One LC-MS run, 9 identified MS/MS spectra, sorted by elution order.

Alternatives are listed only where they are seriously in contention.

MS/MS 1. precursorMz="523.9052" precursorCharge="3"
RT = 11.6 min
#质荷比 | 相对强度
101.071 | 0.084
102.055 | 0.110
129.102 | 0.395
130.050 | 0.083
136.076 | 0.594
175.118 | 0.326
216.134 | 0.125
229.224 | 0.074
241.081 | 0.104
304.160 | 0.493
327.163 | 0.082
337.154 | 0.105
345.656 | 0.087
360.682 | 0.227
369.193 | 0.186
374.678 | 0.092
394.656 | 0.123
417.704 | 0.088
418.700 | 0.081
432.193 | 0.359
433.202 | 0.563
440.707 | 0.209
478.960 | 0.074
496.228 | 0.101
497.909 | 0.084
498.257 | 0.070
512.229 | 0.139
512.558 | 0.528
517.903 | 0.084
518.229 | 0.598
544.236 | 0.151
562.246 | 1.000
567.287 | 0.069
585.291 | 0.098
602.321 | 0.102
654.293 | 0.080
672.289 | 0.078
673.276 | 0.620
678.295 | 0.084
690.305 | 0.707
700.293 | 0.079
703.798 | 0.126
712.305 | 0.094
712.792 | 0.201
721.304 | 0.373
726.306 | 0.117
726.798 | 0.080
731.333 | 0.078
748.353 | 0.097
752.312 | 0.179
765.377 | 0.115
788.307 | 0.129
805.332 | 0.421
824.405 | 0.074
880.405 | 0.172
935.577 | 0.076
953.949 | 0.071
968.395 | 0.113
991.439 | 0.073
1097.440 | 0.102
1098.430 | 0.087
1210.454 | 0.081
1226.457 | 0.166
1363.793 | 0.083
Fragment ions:
- imm(Q), 101.07
- imm(E), 102.06
- imm(Y), 136.08
- y1+, 175.12
- b2+, 216.13
- y2+, 304.16
- y5++, 345.66
- b6-NH3++, 374.68
- y6-NH3++, 394.66
- b7-NH3++, 432.19
- y3+, 433.20
- b7++, 440.71
- b8-NH3++, 496.23
- parent-H2O+++, 517.90
- parent-NH3+++, 518.23
- y4-H2O+, 544.24
- y4+, 562.25
- b5-NH3+, 585.29
- b5+, 602.32
- y5-H2O+, 672.29
- y5-NH3+, 673.28
- y5+, 690.31
- y11-H2O++, 712.31
- y11-NH3++, 712.79
- y11++, 721.30
- b6-NH3+, 748.35
- b6+, 765.38
- y6-NH3+, 788.31
- y6+, 805.33
- b7+, 880.41
- y7+, 968.40
- b8-NH3+, 991.44
- y8+, 1097.44
Likeliest peptide: KSKEEYDQEEER - very high
Modified residues: none

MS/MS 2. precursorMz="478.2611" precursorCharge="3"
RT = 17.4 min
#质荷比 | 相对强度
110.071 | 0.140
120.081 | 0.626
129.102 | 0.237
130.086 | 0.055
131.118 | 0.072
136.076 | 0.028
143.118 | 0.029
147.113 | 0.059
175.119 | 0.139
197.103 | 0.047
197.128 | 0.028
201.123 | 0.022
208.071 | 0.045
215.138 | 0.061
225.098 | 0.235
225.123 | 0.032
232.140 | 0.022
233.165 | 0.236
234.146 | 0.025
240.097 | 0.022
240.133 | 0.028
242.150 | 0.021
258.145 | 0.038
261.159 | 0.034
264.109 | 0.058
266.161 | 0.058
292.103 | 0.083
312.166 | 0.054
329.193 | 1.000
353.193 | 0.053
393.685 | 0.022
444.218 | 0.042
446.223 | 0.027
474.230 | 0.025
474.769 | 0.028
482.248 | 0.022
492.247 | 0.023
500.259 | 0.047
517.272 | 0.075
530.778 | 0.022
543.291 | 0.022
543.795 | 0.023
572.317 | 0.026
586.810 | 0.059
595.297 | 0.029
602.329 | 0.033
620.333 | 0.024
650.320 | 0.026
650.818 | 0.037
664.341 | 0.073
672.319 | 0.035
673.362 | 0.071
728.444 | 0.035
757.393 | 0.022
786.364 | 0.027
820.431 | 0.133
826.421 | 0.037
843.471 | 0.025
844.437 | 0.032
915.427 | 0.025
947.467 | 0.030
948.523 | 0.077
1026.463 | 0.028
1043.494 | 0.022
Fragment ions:
- imm(H), 110.07
- imm(F), 120.08
- y1+, 175.12
- int SH-CO, 197.10
- int LS, 201.12
- int SH, 225.10
- y2+, 232.14
- a2+, 233.17
- b2+, 261.16
- int HK, 266.16
- y3-NH3+, 312.17
- y3+, 329.19
- int SHK, 353.19
- y4+, 444.22
- y8++, 474.77
- int FTKD, 492.25
- int SHKF, 500.26
- y9++, 543.29
- b9-H2O++, 543.80
- y5+, 572.32
- y10++, 586.81
- y6+, 673.36
- y7+, 820.43
- b7-NH3+, 844.44
- y8+, 948.52
Likeliest peptide: FLSHKFTKDPGR - very high
Modified residues: none

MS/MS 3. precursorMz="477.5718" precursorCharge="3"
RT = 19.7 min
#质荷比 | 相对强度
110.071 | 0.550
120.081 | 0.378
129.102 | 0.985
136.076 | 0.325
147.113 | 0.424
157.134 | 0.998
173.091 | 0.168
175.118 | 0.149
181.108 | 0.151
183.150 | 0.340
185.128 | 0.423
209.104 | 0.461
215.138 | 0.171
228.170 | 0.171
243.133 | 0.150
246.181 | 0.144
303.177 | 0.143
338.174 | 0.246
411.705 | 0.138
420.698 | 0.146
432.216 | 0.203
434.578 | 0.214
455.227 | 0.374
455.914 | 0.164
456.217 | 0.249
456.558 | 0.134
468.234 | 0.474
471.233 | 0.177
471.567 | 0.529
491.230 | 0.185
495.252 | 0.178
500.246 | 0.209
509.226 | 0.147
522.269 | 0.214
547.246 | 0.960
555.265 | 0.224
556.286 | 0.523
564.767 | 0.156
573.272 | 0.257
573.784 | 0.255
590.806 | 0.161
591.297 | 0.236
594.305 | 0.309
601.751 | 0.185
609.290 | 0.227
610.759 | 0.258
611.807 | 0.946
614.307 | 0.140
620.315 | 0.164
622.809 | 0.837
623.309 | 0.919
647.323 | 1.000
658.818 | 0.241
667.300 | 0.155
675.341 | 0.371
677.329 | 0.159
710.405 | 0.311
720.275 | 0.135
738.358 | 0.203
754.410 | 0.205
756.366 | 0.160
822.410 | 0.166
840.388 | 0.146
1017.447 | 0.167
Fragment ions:
- imm(H), 110.07
- imm(F), 120.08
- int AL-CO, 157.13
- y1+, 175.12
- a2+, 181.11
- int AL, 185.13
- b2+, 209.10
- y2+, 303.18
- y5++, 338.17
- y6++, 411.71
- y3+, 432.22
- y7++, 455.23
- parent-H2O+++, 471.57
- b9++, 500.25
- b5+, 522.27
- y4+, 547.25
- y9++, 555.27
- b10++, 564.77
- b6-H2O+, 591.30
- b6+, 609.29
- y10++, 611.81
- y11++, 647.32
- y5+, 675.34
- b7-H2O+, 738.36
- b7+, 756.37
- y6+, 822.41
Likeliest peptide: HALAESFKDEQR - very high
Modified residues: none

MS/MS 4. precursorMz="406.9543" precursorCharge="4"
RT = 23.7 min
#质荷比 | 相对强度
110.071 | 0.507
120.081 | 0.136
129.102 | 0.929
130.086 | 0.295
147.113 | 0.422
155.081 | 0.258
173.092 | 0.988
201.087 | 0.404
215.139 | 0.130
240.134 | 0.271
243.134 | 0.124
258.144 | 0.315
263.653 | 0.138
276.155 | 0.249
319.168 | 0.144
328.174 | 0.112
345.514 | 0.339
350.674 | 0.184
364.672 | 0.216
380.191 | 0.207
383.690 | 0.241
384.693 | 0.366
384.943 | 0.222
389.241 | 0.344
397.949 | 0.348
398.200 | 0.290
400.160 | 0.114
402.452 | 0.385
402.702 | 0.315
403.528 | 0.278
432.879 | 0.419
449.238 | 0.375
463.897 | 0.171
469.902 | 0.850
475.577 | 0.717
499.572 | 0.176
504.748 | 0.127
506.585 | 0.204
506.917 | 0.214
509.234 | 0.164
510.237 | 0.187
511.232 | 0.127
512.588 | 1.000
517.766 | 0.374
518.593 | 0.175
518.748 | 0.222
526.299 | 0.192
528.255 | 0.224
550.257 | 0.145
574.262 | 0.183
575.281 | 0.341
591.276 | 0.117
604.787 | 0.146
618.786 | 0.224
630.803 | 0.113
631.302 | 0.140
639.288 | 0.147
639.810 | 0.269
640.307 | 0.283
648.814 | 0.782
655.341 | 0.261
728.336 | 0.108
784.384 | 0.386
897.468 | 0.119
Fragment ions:
- imm(H), 110.07
- imm(F), 120.08
- y1-H2O+, 129.10
- y1-NH3+, 130.09
- y1+, 147.11
- a2+, 173.09
- b2+, 201.09
- int LE-CO, 215.14
- int LE, 243.13
- y2-H2O+, 258.14
- y4++, 263.65
- y2+, 276.16
- y5-H2O++, 319.17
- y5++, 328.17
- y8+++, 345.51
- b6++, 364.67
- int HLE, 380.19
- y6-H2O++, 383.69
- y3+, 389.24
- int FDH, 400.16
- parent-H2O++++, 402.45
- parent-NH3++++, 402.70
- y10+++, 432.88
- y7++, 449.24
- y11+++, 475.58
- int HLEE, 509.23
- y8++, 517.77
- y12+++, 518.59
- y4+, 526.30
- int KFDH, 528.26
- b9++, 550.26
- y9++, 575.28
- b5+, 591.28
- b10++, 618.79
- y10-H2O++, 639.81
- y10-NH3++, 640.31
- y10++, 648.81
- y5+, 655.34
- b6+, 728.34
- y6+, 784.38
- y7+, 897.47
Likeliest peptide: AEKFDHLEEHLEK - very high
Modified residues: none

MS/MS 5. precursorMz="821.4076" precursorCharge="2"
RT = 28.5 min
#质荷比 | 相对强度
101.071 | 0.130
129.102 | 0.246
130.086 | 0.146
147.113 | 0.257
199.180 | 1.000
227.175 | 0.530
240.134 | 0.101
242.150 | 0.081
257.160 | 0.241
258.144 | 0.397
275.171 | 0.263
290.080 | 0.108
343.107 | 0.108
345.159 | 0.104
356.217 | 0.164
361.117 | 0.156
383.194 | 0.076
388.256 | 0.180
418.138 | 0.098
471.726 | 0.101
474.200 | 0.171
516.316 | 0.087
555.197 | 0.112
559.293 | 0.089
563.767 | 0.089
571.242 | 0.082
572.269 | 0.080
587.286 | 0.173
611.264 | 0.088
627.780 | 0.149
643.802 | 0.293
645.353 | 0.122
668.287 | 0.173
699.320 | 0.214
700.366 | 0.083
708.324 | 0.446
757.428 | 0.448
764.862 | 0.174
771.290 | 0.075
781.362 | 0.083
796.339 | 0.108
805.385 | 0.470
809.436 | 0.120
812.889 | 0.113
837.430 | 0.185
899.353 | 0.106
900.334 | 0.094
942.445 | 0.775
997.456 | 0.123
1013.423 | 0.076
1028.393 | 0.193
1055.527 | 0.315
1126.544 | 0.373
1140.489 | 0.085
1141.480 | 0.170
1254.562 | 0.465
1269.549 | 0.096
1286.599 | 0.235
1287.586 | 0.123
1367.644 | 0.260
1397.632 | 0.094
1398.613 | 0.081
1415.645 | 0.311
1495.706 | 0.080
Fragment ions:
- imm(Q), 101.07
- y1-H2O+, 129.10
- y1-NH3+, 130.09
- y1+, 147.11
- a2+, 199.18
- b2+, 227.18
- int QL, 242.15
- y2-H2O+, 257.16
- y2-NH3+, 258.14
- y2+, 275.17
- int EC[+57.0215], 290.08
- int EC[+57.0215]A-H2O, 343.11
- int C[+57.0215]AL, 345.16
- b3+, 356.22
- int EC[+57.0215]A, 361.12
- y3+, 388.26
- int C[+57.0215]EQ, 418.14
- y7++, 471.73
- int IEC[+57.0215]A, 474.20
- y4+, 516.32
- int HC[+57.0215]EQ, 555.20
- a5+, 559.29
- b5+, 587.29
- b10++, 627.78
- y10++, 643.80
- y5+, 645.35
- y11-H2O++, 699.32
- b6+, 700.37
- y11++, 708.32
- y12++, 764.86
- y6+, 805.39
- a7+, 809.44
- parent-NH3++, 812.89
- b7+, 837.43
- y7+, 942.45
- b8+, 997.46
- y8+, 1055.53
- b10+, 1254.56
- y10+, 1286.60
- b11+, 1367.64
- y11-H2O+, 1397.63
- y11-NH3+, 1398.61
- y11+, 1415.65
- b12+, 1495.71
Likeliest peptide: LIEC[+57.0215]ALHC[+57.0215]EQLQK - very high
Modified residues: carbamidomethylation on C4 and carbamidomethylation on C8

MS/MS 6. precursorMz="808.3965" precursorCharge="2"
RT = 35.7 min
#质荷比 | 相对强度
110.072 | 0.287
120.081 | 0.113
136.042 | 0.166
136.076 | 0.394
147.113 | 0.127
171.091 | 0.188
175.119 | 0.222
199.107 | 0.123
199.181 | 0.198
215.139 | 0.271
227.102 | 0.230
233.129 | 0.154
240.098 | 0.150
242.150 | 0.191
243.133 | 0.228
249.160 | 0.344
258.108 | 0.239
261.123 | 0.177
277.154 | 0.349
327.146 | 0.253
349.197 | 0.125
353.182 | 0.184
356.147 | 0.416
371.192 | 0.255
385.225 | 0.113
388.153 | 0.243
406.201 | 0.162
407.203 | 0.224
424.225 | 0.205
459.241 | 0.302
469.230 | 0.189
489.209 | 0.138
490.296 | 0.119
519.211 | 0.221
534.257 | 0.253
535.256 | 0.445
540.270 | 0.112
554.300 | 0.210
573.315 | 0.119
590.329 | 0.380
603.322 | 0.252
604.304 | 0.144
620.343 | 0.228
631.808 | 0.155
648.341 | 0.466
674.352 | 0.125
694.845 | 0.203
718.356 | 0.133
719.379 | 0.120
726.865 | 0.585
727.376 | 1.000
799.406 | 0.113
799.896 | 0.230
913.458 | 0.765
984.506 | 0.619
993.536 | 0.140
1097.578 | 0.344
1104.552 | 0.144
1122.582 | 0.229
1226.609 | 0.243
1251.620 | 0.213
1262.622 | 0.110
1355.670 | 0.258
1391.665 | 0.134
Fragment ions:
- imm(H), 110.07
- imm(Y), 136.08
- y1+, 175.12
- a2+, 233.13
- b2+, 261.12
- int PEE, 356.15
- int PEEL, 469.23
- b4+, 519.21
- int PEELA, 540.27
- y5+, 590.33
- y12-NH3++, 718.36
- y12++, 726.87
- y6+, 727.38
- parent-H2O++, 799.41
- parent-NH3++, 799.90
- y7+, 913.46
- y8+, 984.51
- y9+, 1097.58
- y10+, 1226.61
- y11+, 1355.67
Likeliest peptide: YPEELAWHTNLSR - very high
Modified residues: none

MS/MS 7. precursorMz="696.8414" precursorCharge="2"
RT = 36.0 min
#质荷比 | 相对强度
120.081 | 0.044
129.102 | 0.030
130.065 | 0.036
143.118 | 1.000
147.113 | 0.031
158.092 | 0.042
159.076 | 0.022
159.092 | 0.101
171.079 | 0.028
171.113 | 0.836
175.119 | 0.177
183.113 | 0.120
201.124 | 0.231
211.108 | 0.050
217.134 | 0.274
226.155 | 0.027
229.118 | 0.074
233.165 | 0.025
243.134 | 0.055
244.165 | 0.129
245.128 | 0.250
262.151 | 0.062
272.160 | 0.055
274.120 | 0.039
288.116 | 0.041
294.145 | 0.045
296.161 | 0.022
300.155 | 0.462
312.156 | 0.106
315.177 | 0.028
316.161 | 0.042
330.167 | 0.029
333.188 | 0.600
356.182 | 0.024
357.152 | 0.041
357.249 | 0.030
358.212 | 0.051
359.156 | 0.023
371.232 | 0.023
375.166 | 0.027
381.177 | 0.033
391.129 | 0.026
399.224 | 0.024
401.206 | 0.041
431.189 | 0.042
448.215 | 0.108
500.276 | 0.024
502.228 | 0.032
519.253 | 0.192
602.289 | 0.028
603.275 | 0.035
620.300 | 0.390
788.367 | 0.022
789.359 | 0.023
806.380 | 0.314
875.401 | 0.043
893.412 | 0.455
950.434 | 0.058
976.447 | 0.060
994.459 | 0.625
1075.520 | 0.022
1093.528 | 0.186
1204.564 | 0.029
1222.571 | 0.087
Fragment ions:
- a2+, 143.12
- y1-NH3+, 158.09
- int AS, 159.08
- imm(W), 159.09
- b2+, 171.11
- y1+, 175.12
- int VT-H2O, 183.11
- int VT, 201.12
- int EV-H2O, 211.11
- int EV, 229.12
- int IE, 243.13
- y2-NH3+, 245.13
- y2+, 262.15
- a3+, 272.16
- int SW, 274.12
- b3+, 300.16
- int EVT-H2O, 312.16
- y3-H2O+, 315.18
- y3-NH3+, 316.16
- int EVT, 330.17
- y3+, 333.19
- int TADA, 359.16
- a4+, 371.23
- int TSW, 375.17
- b4+, 399.22
- y4-NH3+, 431.19
- y4+, 448.22
- b5+, 500.28
- y5-NH3+, 502.23
- y5+, 519.25
- y6-H2O+, 602.29
- y6-NH3+, 603.28
- y6+, 620.30
- y7-H2O+, 788.37
- y7-NH3+, 789.36
- y7+, 806.38
- y8-H2O+, 875.40
- y8+, 893.41
- y9-H2O+, 976.45
- y9+, 994.46
- y10-H2O+, 1075.52
- y10+, 1093.53
- y11-H2O+, 1204.56
- y11+, 1222.57
Likeliest peptide: GIEVTSWTADASR - very high
Modified residues: none

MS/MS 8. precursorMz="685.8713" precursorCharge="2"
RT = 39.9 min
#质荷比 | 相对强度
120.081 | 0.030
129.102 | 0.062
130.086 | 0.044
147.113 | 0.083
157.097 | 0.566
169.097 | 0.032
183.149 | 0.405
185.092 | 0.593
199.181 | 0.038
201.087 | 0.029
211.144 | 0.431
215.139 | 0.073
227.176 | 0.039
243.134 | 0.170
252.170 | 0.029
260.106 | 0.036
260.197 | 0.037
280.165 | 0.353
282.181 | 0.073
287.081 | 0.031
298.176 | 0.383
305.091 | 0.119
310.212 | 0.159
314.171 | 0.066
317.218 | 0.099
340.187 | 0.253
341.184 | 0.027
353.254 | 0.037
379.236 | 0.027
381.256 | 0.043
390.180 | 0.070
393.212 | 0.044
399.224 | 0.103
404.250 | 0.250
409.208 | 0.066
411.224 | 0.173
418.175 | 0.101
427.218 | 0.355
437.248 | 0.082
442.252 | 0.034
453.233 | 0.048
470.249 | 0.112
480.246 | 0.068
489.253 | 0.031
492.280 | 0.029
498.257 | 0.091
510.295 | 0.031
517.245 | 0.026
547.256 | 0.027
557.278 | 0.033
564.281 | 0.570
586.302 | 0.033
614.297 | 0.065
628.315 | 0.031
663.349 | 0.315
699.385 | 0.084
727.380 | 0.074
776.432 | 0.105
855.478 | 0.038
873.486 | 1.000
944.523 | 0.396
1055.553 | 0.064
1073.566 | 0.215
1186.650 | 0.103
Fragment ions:
- y1-H2O+, 129.10
- y1-NH3+, 130.09
- y1+, 147.11
- a2+, 157.10
- int AP, 169.10
- int PL-CO, 183.15
- b2+, 185.09
- int EA, 201.09
- int PL, 211.14
- int LE-CO, 215.14
- int LE, 243.13
- int VC[+57.0215], 260.11
- y2+, 260.20
- b3-H2O+, 280.17
- int APL, 282.18
- int C[+57.0215]SG-H2O, 287.08
- b3+, 298.18
- int C[+57.0215]SG, 305.09
- int PLV, 310.21
- int LEA, 314.17
- y3+, 317.22
- int PLE, 340.19
- a4+, 399.22
- y4+, 404.25
- b4-H2O+, 409.21
- int PLEA, 411.22
- int C[+57.0215]SGL, 418.18
- b4+, 427.22
- y8++, 437.25
- b5-H2O+, 480.25
- b5+, 498.26
- y5-NH3+, 547.26
- int PLVC[+57.0215]S, 557.28
- y5+, 564.28
- int PLVC[+57.0215]SG, 614.30
- y6+, 663.35
- y7+, 776.43
- y8-H2O+, 855.48
- y8+, 873.49
- y9+, 944.52
- y10-H2O+, 1055.55
- y10+, 1073.57
- y11+, 1186.65
Likeliest peptide: SPLEAPLVC[+57.0215]SGLK - very high
Modified residues: carbamidomethylation on C9

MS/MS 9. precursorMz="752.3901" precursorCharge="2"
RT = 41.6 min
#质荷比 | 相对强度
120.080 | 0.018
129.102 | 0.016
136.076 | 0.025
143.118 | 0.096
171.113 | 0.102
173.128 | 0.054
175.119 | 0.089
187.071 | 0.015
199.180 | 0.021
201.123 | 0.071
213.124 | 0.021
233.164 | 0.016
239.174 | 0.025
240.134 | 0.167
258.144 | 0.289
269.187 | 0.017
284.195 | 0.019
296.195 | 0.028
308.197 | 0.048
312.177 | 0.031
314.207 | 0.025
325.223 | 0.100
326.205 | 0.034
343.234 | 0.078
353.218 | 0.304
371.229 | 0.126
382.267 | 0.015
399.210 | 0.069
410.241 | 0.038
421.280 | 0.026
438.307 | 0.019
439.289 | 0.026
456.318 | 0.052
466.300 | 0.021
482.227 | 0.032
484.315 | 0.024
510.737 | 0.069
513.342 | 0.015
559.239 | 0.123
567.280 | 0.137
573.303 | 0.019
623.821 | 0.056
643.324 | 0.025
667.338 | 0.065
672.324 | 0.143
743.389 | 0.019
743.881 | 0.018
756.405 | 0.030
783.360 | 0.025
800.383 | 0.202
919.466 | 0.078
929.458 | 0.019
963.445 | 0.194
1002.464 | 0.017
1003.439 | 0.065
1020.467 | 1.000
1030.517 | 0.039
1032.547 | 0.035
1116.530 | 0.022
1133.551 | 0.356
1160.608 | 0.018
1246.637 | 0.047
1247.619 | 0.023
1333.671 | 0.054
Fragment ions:
- imm(Y), 136.08
- a2+, 143.12
- b2+, 171.11
- int LS-CO, 173.13
- y1+, 175.12
- int LS, 201.12
- b3-H2O+, 240.13
- b3+, 258.14
- int LLG, 284.20
- int LSL-H2O, 296.20
- y2+, 312.18
- int LSL, 314.21
- a4+, 343.23
- b4-H2O+, 353.22
- b4+, 371.23
- y3+, 399.21
- a5+, 456.32
- b5-H2O+, 466.30
- y7++, 482.23
- b5+, 484.32
- y8++, 510.74
- y4+, 559.24
- y9++, 567.28
- y10++, 623.82
- y11++, 667.34
- y5+, 672.32
- parent-H2O++, 743.39
- parent-NH3++, 743.88
- y6-NH3+, 783.36
- y6+, 800.38
- y7+, 963.45
- y8-H2O+, 1002.46
- y8-NH3+, 1003.44
- y8+, 1020.47
- y9-NH3+, 1116.53
- y9+, 1133.55
- y10+, 1246.64
- y11+, 1333.67
Likeliest peptide: GLSLLGYQLC[+57.0215]SHR - very high
Modified residues: carbamidomethylation on C10

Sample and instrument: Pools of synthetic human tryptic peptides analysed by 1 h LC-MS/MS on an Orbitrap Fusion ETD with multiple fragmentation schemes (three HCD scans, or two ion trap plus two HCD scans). The sample: run type: standard. Ions fragmented via HCD. The sample consists of synthetic peptides.